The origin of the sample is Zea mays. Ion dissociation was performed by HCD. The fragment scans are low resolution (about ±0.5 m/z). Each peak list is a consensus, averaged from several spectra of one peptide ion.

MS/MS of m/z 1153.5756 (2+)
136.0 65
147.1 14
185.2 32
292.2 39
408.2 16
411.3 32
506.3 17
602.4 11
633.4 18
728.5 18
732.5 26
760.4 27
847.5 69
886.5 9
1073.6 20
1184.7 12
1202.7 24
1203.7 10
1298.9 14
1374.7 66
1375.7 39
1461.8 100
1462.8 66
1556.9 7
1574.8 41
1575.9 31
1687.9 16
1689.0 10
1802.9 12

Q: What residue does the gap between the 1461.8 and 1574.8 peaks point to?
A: Peak-to-peak difference 113.0; matches leucine or isoleucine (L/I), residue mass 113.1.

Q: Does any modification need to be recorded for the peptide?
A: None to report.

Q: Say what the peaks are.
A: y1 +K (147.1); y3 +TY (411.3); y6 +DSF (760.4); y7 +S (847.5); y9 +LL (1073.6); y10 +E (1202.7); y12 +GD (1374.7); y13 +S (1461.8); y14 +L (1574.8); y15 +L (1687.9); y16 +D (1802.9); b6 (732.5); y2-H2O (292.2); y10-H2O (1184.7); y14-H2O (1556.9); b5-NH3 (602.4); a2 (185.2); imm Y (136.0); y10 M+1 (1203.7); y12 M+1 (1375.7); y13 M+1 (1462.8); y14 M+1 (1575.9); y15 M+1 (1689.0)

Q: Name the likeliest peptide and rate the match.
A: LVYQDLLSGDELLSDSFTYK (0.99)

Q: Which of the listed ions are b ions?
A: b6.